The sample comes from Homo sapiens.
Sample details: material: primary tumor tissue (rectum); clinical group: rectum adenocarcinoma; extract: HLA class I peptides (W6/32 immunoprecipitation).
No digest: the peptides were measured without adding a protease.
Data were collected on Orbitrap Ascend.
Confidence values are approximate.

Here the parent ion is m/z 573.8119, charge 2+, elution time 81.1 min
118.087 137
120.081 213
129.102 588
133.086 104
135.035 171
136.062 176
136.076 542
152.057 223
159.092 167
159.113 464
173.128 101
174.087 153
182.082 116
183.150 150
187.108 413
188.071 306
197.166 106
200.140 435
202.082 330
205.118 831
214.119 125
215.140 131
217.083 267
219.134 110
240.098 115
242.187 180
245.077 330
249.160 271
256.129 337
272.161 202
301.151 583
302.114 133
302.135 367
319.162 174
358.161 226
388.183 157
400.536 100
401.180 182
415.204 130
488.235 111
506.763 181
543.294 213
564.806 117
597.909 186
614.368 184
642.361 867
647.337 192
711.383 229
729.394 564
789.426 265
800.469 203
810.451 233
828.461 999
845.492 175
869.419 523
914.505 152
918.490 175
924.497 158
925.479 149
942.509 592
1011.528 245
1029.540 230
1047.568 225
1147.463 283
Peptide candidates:
1. KIWDVSVNSV (99%)
Calculated mass: 1145.6081 Da; Intensity explained: 53%; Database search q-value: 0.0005; Protein: WD repeat-containing protein 1 (WDR1, O75083); Taxon: Homo sapiens; Measured neutral mass: 1145.609 Da; Residues the ladder does not order: K1-I2, W3-D4
Assignments:
118.087 137 y1+
120.081 213 unknown
129.102 588 unknown
133.086 104 unknown
135.035 171 unknown
136.062 176 unknown
136.076 542 unknown
152.057 223 unknown
159.092 167 imm(W)
159.113 464 unknown
173.128 101 unknown
174.087 153 int. NS-CO
182.082 116 unknown
183.150 150 unknown
187.108 413 y2-H2O+
188.071 306 unknown
197.166 106 unknown
200.140 435 unknown
202.082 330 int. NS
205.118 831 y2+
214.119 125 int. VN
215.140 131 unknown
217.083 267 unknown
219.134 110 unknown
240.098 115 unknown
242.187 180 b2+
245.077 330 unknown
249.160 271 unknown
256.129 337 unknown
272.161 202 unknown
301.151 583 y3-H2O+
302.114 133 int. WD
302.135 367 y3-NH3+
319.162 174 y3+
358.161 226 unknown
388.183 157 int. SVNS
400.536 100 unknown
401.180 182 int. WDV
415.204 130 unknown
488.235 111 y5-NH3+
506.763 181 b9-NH3++
543.294 213 b4+
564.806 117 precursor-H2O++
597.909 186 unknown
614.368 184 a5+
642.361 867 b5+
647.337 192 unknown
711.383 229 b6-H2O+
729.394 564 b6+
789.426 265 unknown
800.469 203 a7+
810.451 233 b7-H2O+
828.461 999 b7+
845.492 175 unknown
869.419 523 unknown
914.505 152 unknown
918.490 175 unknown
924.497 158 b8-H2O+
925.479 149 b8-NH3+
942.509 592 b8+
1011.528 245 b9-H2O+
1029.540 230 b9+
1047.568 225 unknown
1147.463 283 unknown